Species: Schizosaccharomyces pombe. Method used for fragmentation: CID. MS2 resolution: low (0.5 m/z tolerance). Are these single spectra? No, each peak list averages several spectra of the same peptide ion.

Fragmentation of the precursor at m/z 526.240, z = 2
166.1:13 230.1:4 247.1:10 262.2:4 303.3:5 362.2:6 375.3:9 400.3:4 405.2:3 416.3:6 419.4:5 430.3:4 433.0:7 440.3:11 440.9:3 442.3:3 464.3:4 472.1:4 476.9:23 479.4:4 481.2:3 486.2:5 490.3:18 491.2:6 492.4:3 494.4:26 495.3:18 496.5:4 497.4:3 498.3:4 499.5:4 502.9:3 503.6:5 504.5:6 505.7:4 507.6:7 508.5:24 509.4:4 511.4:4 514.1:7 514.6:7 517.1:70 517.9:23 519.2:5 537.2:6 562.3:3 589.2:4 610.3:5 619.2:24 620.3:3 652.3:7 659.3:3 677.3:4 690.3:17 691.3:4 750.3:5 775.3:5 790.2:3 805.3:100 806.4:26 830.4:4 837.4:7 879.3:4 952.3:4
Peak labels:
262.2	y2 +SR
375.3	y3 +L
490.3	y4 +D
619.2	y5 +E
690.3	y6 +A
805.3	y7 +D
952.3	y8 +M(+15.99)
476.9	y8++
247.1	b2 +VM(+15.99)
362.2	b3 +D
562.3	b5 +AE
677.3	b6 +D
790.2	b7 +L
659.3	b6-H2O
517.1	prec-H2O++
491.2	y4 M+1
620.3	y5 M+1
691.3	y6 M+1
806.4	y7 M+1
Putative IDs:
* VM(+15.99)DAEDLSR (prob. 99%)
Theoretical neutral mass: 1050.4652 Da
Explained intensity: 53%
Backbone bonds with an ion: 7 of 8
Protein: Zinc finger chaperone zpr1 (zpr1, O13724)
Organism: Schizosaccharomyces pombe
Residues the ladder does not order: S8-R9